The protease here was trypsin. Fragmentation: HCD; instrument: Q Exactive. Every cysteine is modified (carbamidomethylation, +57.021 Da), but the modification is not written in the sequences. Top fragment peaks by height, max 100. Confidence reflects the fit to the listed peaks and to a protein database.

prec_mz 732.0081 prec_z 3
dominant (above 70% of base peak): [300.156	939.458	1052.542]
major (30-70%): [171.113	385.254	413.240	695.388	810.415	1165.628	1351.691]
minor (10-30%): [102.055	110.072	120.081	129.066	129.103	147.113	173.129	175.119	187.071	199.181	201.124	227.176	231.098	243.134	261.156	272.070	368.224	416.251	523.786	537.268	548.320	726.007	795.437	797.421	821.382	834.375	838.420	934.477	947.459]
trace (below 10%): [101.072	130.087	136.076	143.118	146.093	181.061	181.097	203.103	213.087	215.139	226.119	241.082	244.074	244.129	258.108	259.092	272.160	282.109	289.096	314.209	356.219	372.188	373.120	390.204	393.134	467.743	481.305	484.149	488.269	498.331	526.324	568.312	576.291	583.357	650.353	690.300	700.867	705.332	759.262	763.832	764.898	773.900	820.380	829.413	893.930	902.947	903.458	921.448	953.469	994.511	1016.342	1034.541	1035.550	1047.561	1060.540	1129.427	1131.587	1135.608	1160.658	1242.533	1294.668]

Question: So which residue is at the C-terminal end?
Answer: Residue: lysine (K).

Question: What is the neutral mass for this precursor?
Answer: Neutral mass: 2193.002 Da; formula: (m/z − 1.00728) × 3.

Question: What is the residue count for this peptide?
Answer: Residue count: 17.

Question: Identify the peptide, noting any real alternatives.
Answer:
1) QCTEEEQELLHFLFENK - 0.99

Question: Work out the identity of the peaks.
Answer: 129.103 = y1-H2O, 261.156 = y2, 934.477 = y7, 120.081 = imm. F, 102.055 = imm. E, 726.007 = precursor-H2O+++, 797.421 = y6, 110.072 = imm. H, 272.070 = b2-NH3, 147.113 = y1, 537.268 = y4, 838.420 = y13++, 1047.561 = y8, 101.072 = a1, 690.300 = b11-H2O++, 467.743 = y7++, 820.380 = b13-H2O++, 650.353 = y5, 773.900 = y12++, 700.867 = y11-NH3++, 289.096 = b2, 356.219 = internal-ELL, 390.204 = y3, 953.469 = y15++, 763.832 = b12-H2O++, 244.129 = y2-NH3, 130.087 = y1-NH3, 373.120 = b3-NH3, 372.188 = y3-H2O, 902.947 = y14++, 1242.533 = b10-H2O, 893.930 = y14-H2O++, 759.262 = b6-H2O, 764.898 = y12-H2O++, 1160.658 = y9, 829.413 = y13-H2O++
Looks chimeric with: IGELLEDFYPIR/2 at m/z 732.89, with 171.113 = b2, 175.119 = y1, 300.156 = b3, 385.254 = y3, 413.240 = b4, 526.324 = b5, 548.320 = y4, 695.388 = y5, 810.415 = y6, 939.458 = y7, 1052.542 = y8, 1165.628 = y9, 1294.668 = y10, 1351.691 = y11